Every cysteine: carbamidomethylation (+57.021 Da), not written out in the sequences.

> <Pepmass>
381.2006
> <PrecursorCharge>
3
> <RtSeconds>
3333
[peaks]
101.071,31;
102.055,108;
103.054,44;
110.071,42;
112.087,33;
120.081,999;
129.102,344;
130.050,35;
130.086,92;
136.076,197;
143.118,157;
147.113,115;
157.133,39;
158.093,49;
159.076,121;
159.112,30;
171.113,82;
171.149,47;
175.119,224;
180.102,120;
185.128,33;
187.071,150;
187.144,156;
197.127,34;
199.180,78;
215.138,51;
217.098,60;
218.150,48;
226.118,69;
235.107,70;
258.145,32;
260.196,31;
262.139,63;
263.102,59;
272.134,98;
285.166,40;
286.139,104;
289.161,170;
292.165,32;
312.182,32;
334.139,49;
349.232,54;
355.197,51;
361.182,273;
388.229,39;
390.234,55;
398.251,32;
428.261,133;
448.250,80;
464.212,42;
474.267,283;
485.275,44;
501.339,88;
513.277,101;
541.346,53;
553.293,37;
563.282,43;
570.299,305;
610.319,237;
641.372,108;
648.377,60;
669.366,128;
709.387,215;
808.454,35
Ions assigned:
mz,ion
120.081,immonium F
129.102,y1-H2O
610.319,y5
709.387,y6
136.076,immonium Y
147.113,y1
286.139,internal DAV
130.086,y1-NH3
235.107,a2
262.139,y2
263.102,b2
390.234,y3
355.197,y6²⁺
334.139,b3
464.212,internal GYKD
553.293,y4
808.454,y7
Top hit: FDAVVGYKDK
Posterior probability: 99%
Modifications: none
Monoisotopic mass: 1140.5815 Da
Explained intensity: 40%
Bond coverage: 8 of 9
Source protein: Estradiol 17-beta-dehydrogenase 11 (Hsd17b11, Q9EQ06)
Protein positions: 289-298

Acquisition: Sample organism: Mus musculus. Recorded for this sample: genotype: wild type; material: bladder; extract: integral membrane fraction (carbonate-extracted); time: adult. Peptides were produced with trypsin as the protease.